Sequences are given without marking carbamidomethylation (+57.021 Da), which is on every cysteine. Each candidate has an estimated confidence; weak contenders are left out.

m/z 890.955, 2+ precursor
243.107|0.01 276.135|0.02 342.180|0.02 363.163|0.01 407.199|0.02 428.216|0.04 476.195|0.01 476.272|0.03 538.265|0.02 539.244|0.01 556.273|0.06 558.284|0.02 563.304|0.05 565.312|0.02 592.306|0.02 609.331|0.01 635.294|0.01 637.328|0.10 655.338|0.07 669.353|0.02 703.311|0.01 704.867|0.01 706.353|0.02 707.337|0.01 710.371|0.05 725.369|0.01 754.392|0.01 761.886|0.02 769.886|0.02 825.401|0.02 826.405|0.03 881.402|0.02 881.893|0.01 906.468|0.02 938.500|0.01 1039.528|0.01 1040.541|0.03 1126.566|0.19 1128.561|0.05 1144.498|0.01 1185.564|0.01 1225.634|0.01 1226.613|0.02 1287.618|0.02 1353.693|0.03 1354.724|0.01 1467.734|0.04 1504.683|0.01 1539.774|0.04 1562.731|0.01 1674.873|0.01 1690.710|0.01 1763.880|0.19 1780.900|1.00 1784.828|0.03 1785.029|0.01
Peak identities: y4+ (476.272), y5+ (563.304), y6+ (710.371), y7+ (825.401), y8+ (1039.528), y9+ (1126.566), y10+ (1225.634), y11+ (1353.693), y12+ (1467.734), y13++ (769.886), b4+ (428.216), b5+ (556.273), b6+ (655.338), y12-H2O++ (725.369), b5-H2O+ (538.265), b5-NH3+ (539.244), b6-H2O+ (637.328), b8-H2O+ (938.500), b11-H2O+ (1287.618), prec+ (1780.900), internal NQV (342.180)
Candidate peptides:
- ELANQVSK(hib)DFSDITK, highly likely, 90%
Modifications: hydroxyisobutyrylation on K8; Elemental formula: C77H125N19O29; Explained intensity: 70%; Cleavages seen: 10 of 14; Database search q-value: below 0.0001; Protein: Nucleolar RNA helicase 2 (Ddx21, Q9JIK5); Organism: Mus musculus; Observed mass: 1779.895 Da

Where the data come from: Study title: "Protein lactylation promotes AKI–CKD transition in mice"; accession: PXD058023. Organism of origin: Mus musculus. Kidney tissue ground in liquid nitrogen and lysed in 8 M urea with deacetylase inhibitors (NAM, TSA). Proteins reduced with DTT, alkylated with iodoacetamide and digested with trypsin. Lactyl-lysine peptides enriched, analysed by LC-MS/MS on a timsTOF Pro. Experimental condition: material: kidney. Proteolysis was carried out with trypsin. Spectra from timsTOF Pro. Fragments with a clear isotope pattern were recalculated as singly charged ions.